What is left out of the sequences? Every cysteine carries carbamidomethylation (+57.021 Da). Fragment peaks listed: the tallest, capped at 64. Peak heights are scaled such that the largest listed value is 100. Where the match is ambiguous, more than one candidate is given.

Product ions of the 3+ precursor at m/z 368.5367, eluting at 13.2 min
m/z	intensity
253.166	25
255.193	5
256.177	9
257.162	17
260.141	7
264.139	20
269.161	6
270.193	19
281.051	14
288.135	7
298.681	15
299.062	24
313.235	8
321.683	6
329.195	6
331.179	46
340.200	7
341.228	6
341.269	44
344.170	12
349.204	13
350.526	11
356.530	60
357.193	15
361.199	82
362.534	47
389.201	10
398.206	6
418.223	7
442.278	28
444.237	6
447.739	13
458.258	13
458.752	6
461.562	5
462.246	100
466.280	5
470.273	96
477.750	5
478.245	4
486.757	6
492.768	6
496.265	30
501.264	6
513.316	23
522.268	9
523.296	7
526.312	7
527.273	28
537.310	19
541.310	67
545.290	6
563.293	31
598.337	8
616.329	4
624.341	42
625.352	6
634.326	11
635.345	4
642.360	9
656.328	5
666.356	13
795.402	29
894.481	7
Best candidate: LRAEATTWR
Match confidence: 0.99
Mods: none | Bond coverage: 6 of 8 | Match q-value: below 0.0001 | Source protein: Glutamine-dependent NAD(+) synthetase (nadE, Q1CXA5) | Position in protein: 263-271 | Organism: Myxococcus xanthus | Order not shown by the fragments: L1-R2, W8-R9
Marked peaks: 253.17 = b2-NH3, 260.14 = int TW-CO, 270.19 = b2, 288.14 = int TW, 313.24 = a3, 321.68 = b6++, 341.23 = b3, 344.17 = y2-NH3, 361.20 = y2, 362.53 = precursor-H2O+++, 442.28 = a4, 444.24 = y3-H2O, 462.25 = y3, 470.27 = b4, 486.76 = y8-H2O++, 513.32 = a5, 523.30 = b5-H2O, 541.31 = b5, 545.29 = y4-H2O, 563.29 = y4, 624.34 = b6-H2O, 634.33 = y5, 642.36 = b6

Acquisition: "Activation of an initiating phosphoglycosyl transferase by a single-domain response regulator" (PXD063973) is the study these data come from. Organism: Myxococcus xanthus DK 1622. Digestion enzyme: trypsin. The fragmentation method was HCD, and the measurements were made on Orbitrap Exploris 480.